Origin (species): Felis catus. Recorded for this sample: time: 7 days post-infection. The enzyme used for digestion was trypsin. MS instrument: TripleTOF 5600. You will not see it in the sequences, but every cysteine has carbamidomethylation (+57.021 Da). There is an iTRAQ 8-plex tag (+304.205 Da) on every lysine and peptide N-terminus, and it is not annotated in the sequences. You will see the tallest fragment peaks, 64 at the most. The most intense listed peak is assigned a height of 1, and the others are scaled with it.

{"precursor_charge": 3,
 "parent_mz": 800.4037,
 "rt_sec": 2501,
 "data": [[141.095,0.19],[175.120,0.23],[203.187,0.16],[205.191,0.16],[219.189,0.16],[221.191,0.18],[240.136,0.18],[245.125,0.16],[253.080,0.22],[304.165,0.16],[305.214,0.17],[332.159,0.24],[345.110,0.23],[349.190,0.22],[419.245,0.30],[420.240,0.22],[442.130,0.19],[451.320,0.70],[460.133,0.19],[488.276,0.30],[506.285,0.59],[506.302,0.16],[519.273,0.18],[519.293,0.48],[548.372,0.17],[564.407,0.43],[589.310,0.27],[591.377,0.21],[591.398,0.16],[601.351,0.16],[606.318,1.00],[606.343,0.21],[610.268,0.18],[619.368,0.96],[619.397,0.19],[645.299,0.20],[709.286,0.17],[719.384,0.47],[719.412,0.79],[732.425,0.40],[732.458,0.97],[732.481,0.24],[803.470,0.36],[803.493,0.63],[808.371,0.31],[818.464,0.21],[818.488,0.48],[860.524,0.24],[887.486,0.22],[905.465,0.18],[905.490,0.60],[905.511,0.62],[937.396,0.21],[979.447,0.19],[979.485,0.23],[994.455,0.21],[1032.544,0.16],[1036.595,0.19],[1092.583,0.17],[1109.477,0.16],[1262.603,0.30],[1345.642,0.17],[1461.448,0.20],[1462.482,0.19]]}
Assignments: 175.120 y1 +R, 519.293 y5, 606.318 y6 +S, 719.412 y7 +I, 818.464 y8 +V, 905.511 y9 +S, 506.285 b2 +NS, 619.368 b3 +L, 732.458 b4 +L, 803.493 b5 +A, 860.524 b6 +G, 1032.544 b8 +GD, 1262.603 b10 +DD, 245.125 y2-NH3, 332.159 y3-NH3, 887.486 y9-H2O, 488.276 b2-H2O, 601.351 b3-H2O, 1345.642 b11-H2O, 591.377 a3, 305.214 cleaved tag
Best candidate: NSLLAGGDDDTMSVISGISSR (almost certain, 99%)
Modified residues: only the fixed ones
Chemical formula: C91[13C]7H167N28[15N]O38S
Precursor mass error: -2.5 ppm
Explained intensity: 46%
Bonds covered: 13 of 20
Protein match: Cohesin subunit SA (STAG2, A0ABI7W2L4)
Organism: Felis catus
Observed mass: 2398.189 Da
Stretches of unproven order: N1-S2, G7-D8, T11-M12, G17-S20